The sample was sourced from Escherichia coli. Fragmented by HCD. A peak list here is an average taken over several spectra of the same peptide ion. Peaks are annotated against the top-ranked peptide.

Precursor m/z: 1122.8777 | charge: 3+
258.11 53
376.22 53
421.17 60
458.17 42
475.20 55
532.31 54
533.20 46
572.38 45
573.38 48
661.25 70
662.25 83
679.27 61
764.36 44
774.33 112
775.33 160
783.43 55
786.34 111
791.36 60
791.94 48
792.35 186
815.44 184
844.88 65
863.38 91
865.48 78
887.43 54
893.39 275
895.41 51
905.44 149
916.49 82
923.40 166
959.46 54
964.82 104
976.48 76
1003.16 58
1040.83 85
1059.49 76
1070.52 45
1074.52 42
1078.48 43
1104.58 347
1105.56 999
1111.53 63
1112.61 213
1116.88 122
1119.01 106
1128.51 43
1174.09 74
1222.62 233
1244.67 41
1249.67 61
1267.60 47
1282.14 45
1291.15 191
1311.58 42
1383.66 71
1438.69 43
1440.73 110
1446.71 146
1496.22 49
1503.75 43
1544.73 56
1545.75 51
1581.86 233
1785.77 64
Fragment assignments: y3+ = 376.22, y5+ = 532.31, y7+ = 815.44, y8+ = 916.49, y10+ = 1112.61, y11+ = 1249.67, y14+ = 1581.86, y21++ = 1105.56, y22++ = 1174.09, y23++ = 1222.62, y24++ = 1291.15, y28++ = 1503.75, b5+ = 475.20, b8+ = 786.34, b9+ = 923.40, b18+ = 1785.77, b18++ = 893.39, b21++ = 1059.49, b29++ = 1496.22, y24-H2O++ = 1282.14, b5-NH3+ = 458.17, b22-H2O++ = 1119.01, b25-H2O++ = 1267.60, a9+ = 895.41, prec-H2O+++ = 1116.88
Rank 1: GTAMNPVDHPHGGGEGRN[+0.9840]FGKHPVTPWGVQTK, 90%
Explained intensity: 54%
Source protein: Large ribosomal subunit protein uL2 (rplB, P60422)
Residues: 222-253
Organism: Escherichia coli